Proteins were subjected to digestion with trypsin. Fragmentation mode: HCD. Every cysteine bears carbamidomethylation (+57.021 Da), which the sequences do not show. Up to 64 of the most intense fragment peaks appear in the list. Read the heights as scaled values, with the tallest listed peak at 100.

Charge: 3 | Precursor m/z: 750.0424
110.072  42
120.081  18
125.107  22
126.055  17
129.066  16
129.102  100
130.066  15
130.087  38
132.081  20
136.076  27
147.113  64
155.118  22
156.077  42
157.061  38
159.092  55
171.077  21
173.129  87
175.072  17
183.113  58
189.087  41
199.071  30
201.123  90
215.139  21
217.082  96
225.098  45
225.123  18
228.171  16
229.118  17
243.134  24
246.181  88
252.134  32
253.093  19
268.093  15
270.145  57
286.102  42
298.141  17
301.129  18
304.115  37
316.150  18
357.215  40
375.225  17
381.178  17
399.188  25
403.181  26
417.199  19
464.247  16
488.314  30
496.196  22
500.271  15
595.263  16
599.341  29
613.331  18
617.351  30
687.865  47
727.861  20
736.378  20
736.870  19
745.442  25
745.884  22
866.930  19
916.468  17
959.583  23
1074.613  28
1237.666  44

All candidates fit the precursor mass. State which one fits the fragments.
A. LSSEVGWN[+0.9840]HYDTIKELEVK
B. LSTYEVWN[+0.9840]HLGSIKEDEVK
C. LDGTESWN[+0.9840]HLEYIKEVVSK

Option A. Matched b and y fragment ions: 14 for A, 4 for B and 2 for C.

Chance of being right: 0.95
Explained peaks: 129.102 [y1-H2O] | 217.082 [internal-SE] | 201.123 [b2] | 246.181 [y2] | 173.129 [a2] | 147.113 [y1] | 183.113 [b2-H2O] | 270.145 [b3-H2O] | 159.092 [immonium W] | 687.865 [y11++] | 225.098 [internal-N[+0.9840]H-CO] | 1237.666 [y10] | 286.102 [internal-SSE-H2O] | 110.072 [immonium H] | 189.087 [internal-SE-CO] | 357.215 [y3-H2O] | 157.061 [internal-SS-H2O] | 130.087 [y1-NH3] | 304.115 [internal-SSE] | 617.351 [y5] | 488.314 [y4] | 199.071 [internal-SE-H2O] | 599.341 [y5-H2O] | 1074.613 [y9] | 136.076 [immonium Y] | 403.181 [internal-SSEV] | 745.442 [y6] | 399.188 [b4-H2O] | 243.134 [internal-EL] | 959.583 [y8] | 496.196 [internal-GWN[+0.9840]H] | 215.139 [internal-TI] | 736.378 [y12-H2O++] | 736.870 [y12-NH3++] | 417.199 [b4] | 253.093 [internal-N[+0.9840]H] | 866.930 [y14++] | 316.150 [internal-SEV] | 225.123 [internal-EL-H2O] | 301.129 [internal-HY] | 175.072 [internal-SS] | 916.468 [y15++] | 375.225 [y3] | 298.141 [internal-SEV-H2O] | 229.118 [internal-EV] | 228.171 [y2-H2O] | 500.271 [internal-KELE]